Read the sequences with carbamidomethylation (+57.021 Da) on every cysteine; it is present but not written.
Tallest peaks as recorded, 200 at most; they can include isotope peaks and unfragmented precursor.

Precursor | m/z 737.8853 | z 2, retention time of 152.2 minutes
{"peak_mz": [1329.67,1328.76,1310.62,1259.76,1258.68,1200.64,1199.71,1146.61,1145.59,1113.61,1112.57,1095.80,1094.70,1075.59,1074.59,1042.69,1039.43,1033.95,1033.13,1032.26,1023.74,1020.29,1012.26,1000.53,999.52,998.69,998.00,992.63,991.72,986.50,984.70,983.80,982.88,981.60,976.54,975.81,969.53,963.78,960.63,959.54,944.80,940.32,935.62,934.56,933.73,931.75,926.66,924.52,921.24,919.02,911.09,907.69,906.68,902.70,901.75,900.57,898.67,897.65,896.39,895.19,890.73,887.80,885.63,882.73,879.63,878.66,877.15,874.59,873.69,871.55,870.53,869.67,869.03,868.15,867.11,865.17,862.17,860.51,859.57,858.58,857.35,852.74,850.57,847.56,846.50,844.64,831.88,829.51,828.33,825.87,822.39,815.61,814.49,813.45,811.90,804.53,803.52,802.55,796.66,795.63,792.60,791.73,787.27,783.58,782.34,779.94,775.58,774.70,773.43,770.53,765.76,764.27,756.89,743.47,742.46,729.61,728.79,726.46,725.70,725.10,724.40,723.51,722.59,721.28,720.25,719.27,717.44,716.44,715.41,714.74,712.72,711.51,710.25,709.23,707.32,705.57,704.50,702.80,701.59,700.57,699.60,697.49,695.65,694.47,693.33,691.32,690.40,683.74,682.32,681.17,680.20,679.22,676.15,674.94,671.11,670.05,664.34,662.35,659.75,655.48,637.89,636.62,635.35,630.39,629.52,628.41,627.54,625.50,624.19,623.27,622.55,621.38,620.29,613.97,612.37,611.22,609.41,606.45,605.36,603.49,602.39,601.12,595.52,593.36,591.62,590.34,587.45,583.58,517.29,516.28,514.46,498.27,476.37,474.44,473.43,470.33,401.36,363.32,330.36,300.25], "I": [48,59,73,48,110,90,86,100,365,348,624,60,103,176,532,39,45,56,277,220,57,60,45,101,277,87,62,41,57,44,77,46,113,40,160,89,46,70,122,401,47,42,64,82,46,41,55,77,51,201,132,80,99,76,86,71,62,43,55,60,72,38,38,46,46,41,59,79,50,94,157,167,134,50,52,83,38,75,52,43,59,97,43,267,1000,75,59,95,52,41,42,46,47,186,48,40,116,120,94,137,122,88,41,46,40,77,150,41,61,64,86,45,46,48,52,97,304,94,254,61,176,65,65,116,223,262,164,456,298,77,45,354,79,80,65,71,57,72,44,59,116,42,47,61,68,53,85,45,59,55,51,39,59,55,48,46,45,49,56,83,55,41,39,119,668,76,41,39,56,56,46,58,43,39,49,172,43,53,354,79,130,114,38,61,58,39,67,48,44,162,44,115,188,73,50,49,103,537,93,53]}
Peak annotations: 363.32 y3; 476.37 y4; 605.36 y5; 846.50 y7; 959.54 y8; 1074.59 y9; 1145.59 y10; 1258.68 y11; 401.36 b4; 516.28 b5; 742.46 b7; 999.52 b9; 1112.57 b10; 1199.71 b11; 1328.76 b12; 715.41 y6-H2O; 829.51 y7-NH3; 498.27 b5-H2O; 724.40 b7-H2O; 1094.70 b10-H2O; 728.79 parent-H2O²⁺; 517.29 b5 M+1; 606.45 y5 M+1; 847.56 y7 M+1; 960.63 y8 M+1; 1000.53 b9 M+1; 1075.59 y9 M+1; 1095.80 b10-H2O M+1; 1113.61 b10 M+1; 1146.61 y10 M+1; 1259.76 y11 M+1; 1329.67 b12 M+1
Best candidate: TDLADILQEISEK
Confidence: confident, 99%
Formula: C63H107N15O25; Measured neutral mass: 1473.756 Da

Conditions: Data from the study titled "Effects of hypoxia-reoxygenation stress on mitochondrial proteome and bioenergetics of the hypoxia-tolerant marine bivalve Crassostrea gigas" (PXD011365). The sample material stems from Magallana gigas. enzyme=trypsin. For these spectra the fragmentation method was CID. Fragment m/z values are accurate only to about 0.5.